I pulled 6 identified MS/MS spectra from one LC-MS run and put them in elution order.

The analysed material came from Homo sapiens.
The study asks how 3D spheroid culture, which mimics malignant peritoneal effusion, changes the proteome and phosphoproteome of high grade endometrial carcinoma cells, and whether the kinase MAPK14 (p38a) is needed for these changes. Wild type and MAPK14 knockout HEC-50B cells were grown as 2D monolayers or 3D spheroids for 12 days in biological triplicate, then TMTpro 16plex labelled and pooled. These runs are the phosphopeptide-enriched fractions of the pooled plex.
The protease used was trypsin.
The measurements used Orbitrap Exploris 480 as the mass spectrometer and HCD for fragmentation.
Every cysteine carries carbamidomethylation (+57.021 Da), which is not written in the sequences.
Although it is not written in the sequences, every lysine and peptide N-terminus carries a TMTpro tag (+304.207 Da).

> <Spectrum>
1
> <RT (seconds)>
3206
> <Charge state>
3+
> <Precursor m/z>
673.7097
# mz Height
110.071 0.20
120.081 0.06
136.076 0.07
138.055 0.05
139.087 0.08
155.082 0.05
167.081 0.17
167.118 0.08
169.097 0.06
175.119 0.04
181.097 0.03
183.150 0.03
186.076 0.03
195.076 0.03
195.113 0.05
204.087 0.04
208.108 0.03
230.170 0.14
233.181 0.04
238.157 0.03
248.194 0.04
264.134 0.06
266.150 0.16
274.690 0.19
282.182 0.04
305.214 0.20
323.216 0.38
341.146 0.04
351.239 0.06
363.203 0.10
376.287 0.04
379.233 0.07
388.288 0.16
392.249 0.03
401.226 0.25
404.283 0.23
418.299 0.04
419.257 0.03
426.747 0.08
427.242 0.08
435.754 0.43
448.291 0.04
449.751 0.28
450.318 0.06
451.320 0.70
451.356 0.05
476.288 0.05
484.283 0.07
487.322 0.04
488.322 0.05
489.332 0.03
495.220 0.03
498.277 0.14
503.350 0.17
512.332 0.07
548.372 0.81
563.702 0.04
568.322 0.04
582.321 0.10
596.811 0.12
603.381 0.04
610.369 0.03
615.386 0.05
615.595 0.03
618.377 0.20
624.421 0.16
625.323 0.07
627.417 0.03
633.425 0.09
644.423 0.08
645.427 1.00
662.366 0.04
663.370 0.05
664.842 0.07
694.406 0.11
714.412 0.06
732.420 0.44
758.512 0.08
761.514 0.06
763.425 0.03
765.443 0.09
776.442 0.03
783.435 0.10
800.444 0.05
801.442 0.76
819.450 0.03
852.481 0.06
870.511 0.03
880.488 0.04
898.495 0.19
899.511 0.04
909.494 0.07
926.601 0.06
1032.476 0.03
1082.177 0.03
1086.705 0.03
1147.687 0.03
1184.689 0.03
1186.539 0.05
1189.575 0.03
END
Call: VVDNS(ph)PPPALPPK (confidence 99%)
Assignments:
PP-28 internal: 167.12
PA internal: 169.10
PP internal: 195.11
PPA internal: 266.15
y2^2: 274.69
PAL internal: 282.18
whole tag: 305.21
y3^2: 323.22
PPPA internal: 363.20
a1: 376.29
PPAL internal: 379.23
b1: 404.28
y1: 451.32
PPPAL internal: 476.29
b2: 503.35
y7^2: 512.33
y2: 548.37
b3: 618.38
y3-18: 627.42
y3: 645.43
b4-18: 714.41
b4: 732.42
y4: 758.51
b5-98: 801.44
b6-98: 898.50
y6: 926.60

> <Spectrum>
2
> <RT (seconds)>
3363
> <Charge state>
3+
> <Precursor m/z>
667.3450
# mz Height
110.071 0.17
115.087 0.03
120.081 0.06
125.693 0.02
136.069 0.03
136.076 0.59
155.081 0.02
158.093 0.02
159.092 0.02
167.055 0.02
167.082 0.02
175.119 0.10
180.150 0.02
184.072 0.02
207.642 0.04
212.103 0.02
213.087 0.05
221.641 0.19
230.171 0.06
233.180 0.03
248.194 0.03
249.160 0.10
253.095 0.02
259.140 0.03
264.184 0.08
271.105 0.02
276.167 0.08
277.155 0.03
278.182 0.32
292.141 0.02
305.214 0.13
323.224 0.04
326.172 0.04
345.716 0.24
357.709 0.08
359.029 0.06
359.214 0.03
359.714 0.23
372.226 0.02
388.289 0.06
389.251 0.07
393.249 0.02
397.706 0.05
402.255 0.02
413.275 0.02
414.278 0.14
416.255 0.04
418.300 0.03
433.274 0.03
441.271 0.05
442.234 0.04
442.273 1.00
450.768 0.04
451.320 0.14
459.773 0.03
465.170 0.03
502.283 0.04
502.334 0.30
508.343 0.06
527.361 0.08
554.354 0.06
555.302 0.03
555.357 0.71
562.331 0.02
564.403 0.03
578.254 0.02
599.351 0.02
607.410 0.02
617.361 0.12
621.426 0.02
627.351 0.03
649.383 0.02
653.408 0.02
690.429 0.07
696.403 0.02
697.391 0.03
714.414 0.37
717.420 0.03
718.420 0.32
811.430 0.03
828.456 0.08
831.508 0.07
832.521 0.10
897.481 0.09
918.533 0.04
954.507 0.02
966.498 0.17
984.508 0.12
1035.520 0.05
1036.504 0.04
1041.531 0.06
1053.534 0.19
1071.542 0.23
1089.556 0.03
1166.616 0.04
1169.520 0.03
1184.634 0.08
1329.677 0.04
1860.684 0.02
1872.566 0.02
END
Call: HLYISSS(ph)NPDLITR (confidence 85%); HLYISS(ph)SNPDLITR (confidence 10%)
The fragments leave the site open.
Assignments (top candidate):
imm. H: 110.07
imm. Y: 136.08
y1-17: 158.09
y1: 175.12
NP internal: 212.10
PD internal: 213.09
b1^2: 221.64
LY-28 internal: 249.16
y2-17: 259.14
y2: 276.17
LY internal: 277.16
b2^2: 278.18
whole tag: 305.21
PDL internal: 326.17
y6^2: 357.71
b3^2: 359.71
y3-17: 372.23
y3: 389.25
a1: 414.28
b4^2: 416.26
b1: 442.27
b5-18^2: 450.77
b5^2: 459.77
y4: 502.33
a2: 527.36
b2: 555.36
y5-18: 599.35
y5: 617.36
a3: 690.43
y6-18: 696.40
y6-17: 697.39
y6: 714.41
b3: 718.42
y7-17: 811.43
y7: 828.46
b4: 831.51
y8-98: 897.48
b5: 918.53
y9-98: 984.51
y10-98: 1071.54
y10: 1169.52
y11-98: 1184.63

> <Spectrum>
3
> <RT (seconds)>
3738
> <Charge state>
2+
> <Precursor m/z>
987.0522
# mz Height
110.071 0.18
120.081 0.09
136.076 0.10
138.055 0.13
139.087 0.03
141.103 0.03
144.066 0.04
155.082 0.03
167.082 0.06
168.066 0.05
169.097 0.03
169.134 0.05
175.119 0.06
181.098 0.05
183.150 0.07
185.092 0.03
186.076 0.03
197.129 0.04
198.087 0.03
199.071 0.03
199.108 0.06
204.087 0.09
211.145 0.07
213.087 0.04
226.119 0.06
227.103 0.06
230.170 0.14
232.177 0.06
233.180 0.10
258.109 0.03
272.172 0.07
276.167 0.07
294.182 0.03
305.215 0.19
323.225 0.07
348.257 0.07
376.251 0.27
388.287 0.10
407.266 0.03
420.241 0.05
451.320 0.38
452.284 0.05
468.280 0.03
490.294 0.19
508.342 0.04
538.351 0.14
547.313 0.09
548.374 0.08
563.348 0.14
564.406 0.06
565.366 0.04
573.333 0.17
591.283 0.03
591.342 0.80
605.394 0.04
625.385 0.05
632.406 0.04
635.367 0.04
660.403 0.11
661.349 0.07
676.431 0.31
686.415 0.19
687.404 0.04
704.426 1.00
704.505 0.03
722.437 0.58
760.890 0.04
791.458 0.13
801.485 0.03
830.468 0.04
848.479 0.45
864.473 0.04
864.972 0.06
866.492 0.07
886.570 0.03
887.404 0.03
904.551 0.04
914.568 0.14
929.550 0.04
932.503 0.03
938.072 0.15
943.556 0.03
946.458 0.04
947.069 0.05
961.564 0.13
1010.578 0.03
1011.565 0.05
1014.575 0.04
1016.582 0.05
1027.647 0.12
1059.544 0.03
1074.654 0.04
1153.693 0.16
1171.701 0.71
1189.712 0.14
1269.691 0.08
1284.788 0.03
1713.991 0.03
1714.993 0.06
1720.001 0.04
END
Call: ANTIPIIGS(ph)PSSK (confidence 99%)
Assignments:
PS-18 internal: 167.08
IP-28 internal: 183.15
PS internal: 185.09
IP internal: 211.15
whole tag: 305.22
a1: 348.26
b1: 376.25
y1: 451.32
b2: 490.29
y2: 538.35
a3: 563.35
b3-18: 573.33
b3: 591.34
y3: 625.39
a4: 676.43
b4-18: 686.42
b4-17: 687.40
b4: 704.43
y4: 722.44
y5-98: 791.46
b5: 801.49
y6-98: 848.48
a6: 886.57
b6: 914.57
prec-98^2: 938.07
y6: 946.46
y7-98: 961.56
b7: 1027.65
y7: 1059.54
y8-98: 1074.65
b9-98: 1153.69
y9-98: 1171.70
y10-98: 1284.79

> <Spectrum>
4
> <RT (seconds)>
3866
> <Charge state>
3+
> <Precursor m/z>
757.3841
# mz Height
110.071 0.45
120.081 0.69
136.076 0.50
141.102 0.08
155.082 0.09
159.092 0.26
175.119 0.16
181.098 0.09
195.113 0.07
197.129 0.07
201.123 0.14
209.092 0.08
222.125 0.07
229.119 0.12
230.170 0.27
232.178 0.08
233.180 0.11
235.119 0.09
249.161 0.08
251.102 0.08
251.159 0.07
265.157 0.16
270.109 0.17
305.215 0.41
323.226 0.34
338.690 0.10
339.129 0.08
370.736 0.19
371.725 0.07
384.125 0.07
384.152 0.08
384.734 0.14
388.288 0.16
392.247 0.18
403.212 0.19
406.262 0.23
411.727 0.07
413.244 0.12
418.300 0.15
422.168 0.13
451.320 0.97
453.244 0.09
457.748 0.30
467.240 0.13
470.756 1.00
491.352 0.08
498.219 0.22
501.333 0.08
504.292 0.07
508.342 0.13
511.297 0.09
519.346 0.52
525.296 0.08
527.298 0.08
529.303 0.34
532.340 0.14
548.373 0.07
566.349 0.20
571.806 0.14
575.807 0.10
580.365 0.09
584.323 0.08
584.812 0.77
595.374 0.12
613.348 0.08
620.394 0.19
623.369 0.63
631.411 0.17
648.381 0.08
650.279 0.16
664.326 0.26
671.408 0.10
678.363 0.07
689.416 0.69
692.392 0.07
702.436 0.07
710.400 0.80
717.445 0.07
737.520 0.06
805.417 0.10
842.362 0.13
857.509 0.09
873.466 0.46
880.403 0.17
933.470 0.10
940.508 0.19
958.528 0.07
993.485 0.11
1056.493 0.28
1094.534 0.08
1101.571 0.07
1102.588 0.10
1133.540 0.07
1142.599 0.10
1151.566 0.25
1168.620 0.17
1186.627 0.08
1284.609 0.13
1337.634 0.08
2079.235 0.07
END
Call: TLTS(ph)PGDLDIYSGDK (confidence 99%)
Assignments:
imm. Y: 136.08
PGD internal: 270.11
whole tag: 305.22
b1: 406.26
y1: 451.32
a2: 491.35
PGDLD internal: 498.22
b2-18: 501.33
b2: 519.35
y2: 566.35
b3: 620.39
y3: 623.37
b4-98: 689.42
y4-18: 692.39
y4: 710.40
y5: 873.47
b7: 1056.49
y7: 1101.57
b8-18: 1151.57
b9-98: 1186.63
b9: 1284.61

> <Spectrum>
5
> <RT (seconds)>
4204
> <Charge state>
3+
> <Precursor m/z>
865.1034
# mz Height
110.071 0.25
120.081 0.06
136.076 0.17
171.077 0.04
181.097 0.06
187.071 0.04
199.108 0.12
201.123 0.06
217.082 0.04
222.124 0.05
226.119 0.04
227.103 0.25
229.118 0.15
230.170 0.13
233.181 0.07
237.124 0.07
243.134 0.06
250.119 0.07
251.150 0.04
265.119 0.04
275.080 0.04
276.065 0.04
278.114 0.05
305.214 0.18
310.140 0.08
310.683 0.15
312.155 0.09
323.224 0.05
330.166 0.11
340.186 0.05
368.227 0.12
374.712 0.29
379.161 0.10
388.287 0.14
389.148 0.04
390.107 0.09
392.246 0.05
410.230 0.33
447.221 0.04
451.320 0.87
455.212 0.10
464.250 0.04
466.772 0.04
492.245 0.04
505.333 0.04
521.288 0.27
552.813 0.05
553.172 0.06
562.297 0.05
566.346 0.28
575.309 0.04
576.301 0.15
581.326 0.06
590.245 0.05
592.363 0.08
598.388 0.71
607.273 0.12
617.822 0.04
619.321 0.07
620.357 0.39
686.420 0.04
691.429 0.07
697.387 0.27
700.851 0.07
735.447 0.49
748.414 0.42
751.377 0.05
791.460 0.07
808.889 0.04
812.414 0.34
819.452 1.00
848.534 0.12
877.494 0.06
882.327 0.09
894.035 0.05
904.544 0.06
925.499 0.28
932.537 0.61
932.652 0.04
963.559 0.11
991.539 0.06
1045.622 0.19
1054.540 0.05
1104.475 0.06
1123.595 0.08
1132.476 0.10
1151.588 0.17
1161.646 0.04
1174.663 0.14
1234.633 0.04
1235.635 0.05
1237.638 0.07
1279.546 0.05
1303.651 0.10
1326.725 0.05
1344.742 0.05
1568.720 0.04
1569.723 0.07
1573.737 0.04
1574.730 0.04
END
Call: SEVQAIIEST(ph)PELDMDK (confidence 90%); SEVQAIIES(ph)TPELDMDK (confidence 5%)
The fragments leave the site open.
Assignments (top candidate):
PE-28 internal: 199.11
EV-28 internal: 201.12
ES internal: 217.08
PE internal: 227.10
EV internal: 229.12
IE internal: 243.13
whole tag: 305.21
IES-18 internal: 312.16
IES internal: 330.17
PEL internal: 340.19
b1: 392.25
y1: 451.32
PELD internal: 455.21
b2: 521.29
y2: 566.35
y7^2: 576.30
a3: 592.36
y8-98^2: 617.82
b3: 620.36
y3: 697.39
b4: 748.41
a5: 791.46
y4: 812.41
b5: 819.45
a6: 904.54
y5: 925.50
b6: 932.54
b7: 1045.62
y6: 1054.54
y7: 1151.59
b8: 1174.66
y8-98: 1234.63
y8-98+i: 1235.64
b10-98: 1344.74

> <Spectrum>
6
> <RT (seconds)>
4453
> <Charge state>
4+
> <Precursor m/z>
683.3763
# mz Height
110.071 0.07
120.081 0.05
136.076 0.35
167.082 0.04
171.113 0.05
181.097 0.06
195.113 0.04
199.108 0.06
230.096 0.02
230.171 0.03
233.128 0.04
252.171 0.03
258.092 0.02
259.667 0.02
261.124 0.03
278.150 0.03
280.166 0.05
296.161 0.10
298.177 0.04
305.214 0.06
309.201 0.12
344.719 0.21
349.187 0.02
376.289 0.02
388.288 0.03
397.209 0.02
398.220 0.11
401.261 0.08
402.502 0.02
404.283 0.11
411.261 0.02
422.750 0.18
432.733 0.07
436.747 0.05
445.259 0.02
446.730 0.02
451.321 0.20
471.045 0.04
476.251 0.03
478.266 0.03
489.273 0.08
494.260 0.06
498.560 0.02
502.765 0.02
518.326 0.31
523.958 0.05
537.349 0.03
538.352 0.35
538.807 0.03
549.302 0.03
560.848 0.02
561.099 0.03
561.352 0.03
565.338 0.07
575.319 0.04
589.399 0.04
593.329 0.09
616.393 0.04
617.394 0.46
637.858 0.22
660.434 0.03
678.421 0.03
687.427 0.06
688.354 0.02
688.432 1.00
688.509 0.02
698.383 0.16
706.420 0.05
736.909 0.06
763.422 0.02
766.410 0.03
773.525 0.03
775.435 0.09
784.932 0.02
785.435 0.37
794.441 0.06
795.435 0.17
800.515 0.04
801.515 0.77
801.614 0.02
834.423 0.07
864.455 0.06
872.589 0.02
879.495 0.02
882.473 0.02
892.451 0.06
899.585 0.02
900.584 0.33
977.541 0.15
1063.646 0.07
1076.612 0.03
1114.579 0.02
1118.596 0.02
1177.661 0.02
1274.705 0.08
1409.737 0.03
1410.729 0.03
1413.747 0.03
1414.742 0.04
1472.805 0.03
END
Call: VNVALVYPPTPTVIS(ph)PCSK (confidence 99%)
Assignments:
imm. Y: 136.08
VA internal: 171.11
PT-18 internal: 181.10
PP internal: 195.11
PT internal: 199.11
PC-28 internal: 230.10
YP-28 internal: 233.13
PC internal: 258.09
YP internal: 261.12
PPT-18 internal: 278.15
PTV-18 internal: 280.17
PPT internal: 296.16
PTV internal: 298.18
whole tag: 305.21
a1: 376.29
PTPT internal: 397.21
y4^2: 398.22
b1: 404.28
PTVI internal: 411.26
y5-98^2: 432.73
y1: 451.32
y6-98^2: 489.27
PPTPT internal: 494.26
b2: 518.33
y2: 538.35
y7-98^2: 538.81
a3: 589.40
PPTPTV internal: 593.33
b3: 617.39
y9-98^2: 637.86
a4: 660.43
b4: 688.43
y3: 698.38
y11-98^2: 736.91
a5: 773.53
y12-98^2: 785.44
y4: 795.44
b5: 801.52
y12^2: 834.42
y5-98: 864.46
a6: 872.59
b6: 900.58
y6-98: 977.54
b7: 1063.65
y7-98: 1076.61
y8-98: 1177.66
y9-98: 1274.71
y11-98: 1472.81